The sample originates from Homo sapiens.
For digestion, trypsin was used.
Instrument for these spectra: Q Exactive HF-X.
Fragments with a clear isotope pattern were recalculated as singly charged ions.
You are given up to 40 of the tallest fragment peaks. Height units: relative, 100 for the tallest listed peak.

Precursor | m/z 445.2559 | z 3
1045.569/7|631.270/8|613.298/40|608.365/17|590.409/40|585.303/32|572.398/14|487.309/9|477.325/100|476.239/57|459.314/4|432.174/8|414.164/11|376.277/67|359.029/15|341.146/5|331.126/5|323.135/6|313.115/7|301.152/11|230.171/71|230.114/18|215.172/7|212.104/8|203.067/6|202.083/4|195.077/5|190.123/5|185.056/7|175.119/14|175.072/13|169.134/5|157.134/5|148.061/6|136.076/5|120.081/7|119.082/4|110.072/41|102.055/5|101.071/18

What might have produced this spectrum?
DSQTQAILTK(+229.16)
Confidence: 99%
Close rivals: n/a

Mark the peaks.
imm(Q) 101.071 | a2 175.072 | b2-H2O 185.056 | b2 203.067 | internal-QT-H2O 212.104 | internal-QT 230.114 | intact tag 230.171 | internal-TQA 301.152 | b3-H2O 313.115 | b3 331.126 | y1 376.277 | b4-H2O 414.164 | b4 432.174 | y2-H2O 459.314 | y2 477.325 | y3-H2O 572.398 | y3 590.409 | b6 631.270